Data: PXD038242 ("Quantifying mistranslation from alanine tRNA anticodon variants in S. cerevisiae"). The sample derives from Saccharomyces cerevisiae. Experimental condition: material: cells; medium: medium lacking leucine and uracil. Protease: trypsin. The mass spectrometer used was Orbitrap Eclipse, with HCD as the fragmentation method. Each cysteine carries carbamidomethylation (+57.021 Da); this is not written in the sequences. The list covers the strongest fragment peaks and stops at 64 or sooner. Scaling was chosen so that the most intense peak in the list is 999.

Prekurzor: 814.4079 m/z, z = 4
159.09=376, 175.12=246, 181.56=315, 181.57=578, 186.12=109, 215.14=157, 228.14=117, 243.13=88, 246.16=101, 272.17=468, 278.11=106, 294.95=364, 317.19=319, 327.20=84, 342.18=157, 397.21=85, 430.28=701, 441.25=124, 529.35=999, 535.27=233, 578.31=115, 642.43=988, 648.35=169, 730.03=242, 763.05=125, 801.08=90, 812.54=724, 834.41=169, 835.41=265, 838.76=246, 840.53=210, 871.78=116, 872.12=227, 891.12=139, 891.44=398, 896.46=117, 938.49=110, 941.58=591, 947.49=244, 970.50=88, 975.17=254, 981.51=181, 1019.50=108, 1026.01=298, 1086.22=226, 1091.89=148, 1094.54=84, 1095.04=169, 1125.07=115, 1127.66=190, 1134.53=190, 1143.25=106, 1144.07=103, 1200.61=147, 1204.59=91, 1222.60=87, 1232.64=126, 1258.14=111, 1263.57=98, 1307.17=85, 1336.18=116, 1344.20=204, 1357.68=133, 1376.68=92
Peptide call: EILAGK[Acetyl]YGEDSK[Acetyl]LIYNLEDQGGELCSLR
Certainty: very low
Measured neutral mass: 3253.602 Da
Matched peaks:
159.09=376 "n/a", 175.12=246 "y1+", 181.56=315 "n/a", 181.57=578 "n/a", 186.12=109 "n/a", 215.14=157 "a2+", 228.14=117 "n/a", 243.13=88 "b2+", 246.16=101 "n/a", 272.17=468 "n/a", 278.11=106 "n/a", 294.95=364 "n/a", 317.19=319 "n/a", 327.20=84 "n/a", 342.18=157 "n/a", 397.21=85 "n/a", 430.28=701 "n/a", 441.25=124 "n/a", 529.35=999 "n/a", 535.27=233 "y4+", 578.31=115 "n/a", 642.43=988 "n/a", 648.35=169 "y5+", 730.03=242 "n/a", 763.05=125 "n/a", 801.08=90 "n/a", 812.54=724 "n/a", 834.41=169 "y7+", 835.41=265 "n/a", 838.76=246 "n/a", 840.53=210 "n/a", 871.78=116 "n/a", 872.12=227 "n/a", 891.12=139 "n/a", 891.44=398 "y8+", 896.46=117 "n/a", 938.49=110 "n/a", 941.58=591 "n/a", 947.49=244 "n/a", 970.50=88 "n/a", 975.17=254 "n/a", 981.51=181 "n/a", 1019.50=108 "y9+", 1026.01=298 "n/a", 1086.22=226 "n/a", 1091.89=148 "n/a", 1094.54=84 "n/a", 1095.04=169 "n/a", 1125.07=115 "n/a", 1127.66=190 "n/a", 1134.53=190 "y10+", 1143.25=106 "n/a", 1144.07=103 "n/a", 1200.61=147 "n/a", 1204.59=91 "n/a", 1222.60=87 "n/a", 1232.64=126 "n/a", 1258.14=111 "n/a", 1263.57=98 "y11+", 1307.17=85 "n/a", 1336.18=116 "n/a", 1344.20=204 "n/a", 1357.68=133 "b12-H2O+", 1376.68=92 "n/a"